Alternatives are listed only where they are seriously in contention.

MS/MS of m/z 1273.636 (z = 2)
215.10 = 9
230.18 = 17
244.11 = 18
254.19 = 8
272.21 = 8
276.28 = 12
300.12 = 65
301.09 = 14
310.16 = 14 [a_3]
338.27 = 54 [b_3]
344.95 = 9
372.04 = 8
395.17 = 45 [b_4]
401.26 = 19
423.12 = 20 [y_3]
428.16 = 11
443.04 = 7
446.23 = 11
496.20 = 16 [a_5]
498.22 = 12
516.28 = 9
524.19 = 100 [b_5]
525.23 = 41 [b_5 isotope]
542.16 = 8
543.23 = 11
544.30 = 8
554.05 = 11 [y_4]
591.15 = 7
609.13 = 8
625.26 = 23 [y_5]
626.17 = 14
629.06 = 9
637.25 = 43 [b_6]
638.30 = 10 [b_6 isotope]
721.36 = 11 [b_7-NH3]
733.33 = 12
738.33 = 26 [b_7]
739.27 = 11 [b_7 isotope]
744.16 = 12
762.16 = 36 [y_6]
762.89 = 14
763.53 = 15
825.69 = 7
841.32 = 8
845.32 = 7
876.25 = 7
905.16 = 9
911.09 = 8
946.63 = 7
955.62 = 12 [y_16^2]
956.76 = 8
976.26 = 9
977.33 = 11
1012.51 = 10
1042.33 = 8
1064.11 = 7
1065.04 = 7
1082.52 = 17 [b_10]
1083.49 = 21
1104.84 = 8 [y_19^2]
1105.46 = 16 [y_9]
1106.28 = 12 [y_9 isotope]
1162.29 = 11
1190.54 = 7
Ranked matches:
1. [-17.0265]-QLIGEITDQTPVYETIHAMFEK: 0.99
Mods: cyclisation to pyroglutamate on the N-terminus; Formula: C115H176N26O37S; Monoisotopic mass: 2545.2410 Da; Matched intensity: 51%; Bond coverage: 11 of 21; Organism: Bacillus subtilis; Residues the ladder does not order: Q1-I3, D8-T10, P11-Y13, E14-I16, F20-K22

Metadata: The sample comes from Bacillus subtilis subsp. subtilis NCIB 3610 = ATCC 6051 = DSM 10. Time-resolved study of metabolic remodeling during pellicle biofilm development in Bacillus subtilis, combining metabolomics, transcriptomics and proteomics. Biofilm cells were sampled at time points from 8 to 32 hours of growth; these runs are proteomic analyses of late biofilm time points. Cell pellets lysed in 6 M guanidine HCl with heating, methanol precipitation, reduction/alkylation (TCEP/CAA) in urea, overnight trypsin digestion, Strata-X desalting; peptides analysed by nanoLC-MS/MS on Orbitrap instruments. The sample: strain: NCIB 3610; material: pellicle biofilm cells; time: 32 h. Digestion protease: trypsin. For these spectra the fragmentation method was HCD. Fragment masses are of low resolution, good to about 0.5 m/z.